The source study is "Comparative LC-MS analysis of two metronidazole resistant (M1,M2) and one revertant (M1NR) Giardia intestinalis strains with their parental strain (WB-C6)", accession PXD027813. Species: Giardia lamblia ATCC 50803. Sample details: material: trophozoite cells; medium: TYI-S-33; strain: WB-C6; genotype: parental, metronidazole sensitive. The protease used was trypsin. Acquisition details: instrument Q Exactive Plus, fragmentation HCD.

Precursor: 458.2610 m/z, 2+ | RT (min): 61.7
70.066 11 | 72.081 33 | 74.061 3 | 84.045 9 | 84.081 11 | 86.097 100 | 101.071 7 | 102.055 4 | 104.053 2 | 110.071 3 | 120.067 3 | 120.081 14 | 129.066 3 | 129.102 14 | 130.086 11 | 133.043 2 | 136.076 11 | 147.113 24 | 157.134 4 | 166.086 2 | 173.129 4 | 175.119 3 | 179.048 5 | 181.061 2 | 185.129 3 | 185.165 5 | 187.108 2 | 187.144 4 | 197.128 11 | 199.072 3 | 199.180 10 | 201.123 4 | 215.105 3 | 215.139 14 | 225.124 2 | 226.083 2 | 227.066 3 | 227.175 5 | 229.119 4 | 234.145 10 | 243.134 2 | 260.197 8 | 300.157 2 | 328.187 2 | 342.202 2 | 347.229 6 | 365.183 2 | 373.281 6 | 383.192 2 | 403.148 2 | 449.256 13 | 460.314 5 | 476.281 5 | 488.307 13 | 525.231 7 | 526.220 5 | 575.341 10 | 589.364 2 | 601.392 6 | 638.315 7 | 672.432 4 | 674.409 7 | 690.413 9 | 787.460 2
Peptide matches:
#1 QDALDLIK, 99%
PTMs: none | Formula: C40H70N10O14 | Calculated mass: 914.5073 Da | Precursor mass error: +0.2 ppm | Matched intensity: 57% | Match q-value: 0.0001 | Taxon: Giardia intestinalis | Neutral mass: 914.507 Da | Residues the ladder does not order: none
Identified fragments: 84.045 (Imm-Q-NH3); 84.081 (Imm-K-NH3); 86.097 (Imm-L/I); 101.071 (a1); 129.102 (y1-H2O); 130.086 (y1-NH3); 147.113 (y1); 157.134 (int. AL-CO); 185.129 (int. AL); 199.180 (int. LI-CO); 201.123 (int. LD-CO); 226.083 (b2-H2O); 227.066 (b2-NH3); 227.175 (int. LI); 229.119 (int. LD); 260.197 (y2); 300.157 (int. DAL); 373.281 (y3); 449.256 (precursor-H2O 2+); 488.307 (y4); 525.231 (b5-H2O); 526.220 (b5-NH3); 601.392 (y5); 638.315 (b6-H2O); 672.432 (y6); 787.460 (y7)
Probable second peptide in the scan: EIVDILSK (2+, m/z 458.77): 234.145 (y2); 243.134 (b2); 342.202 (b3); 347.229 (y3); 460.314 (y4); 575.341 (y5); 674.409 (y6)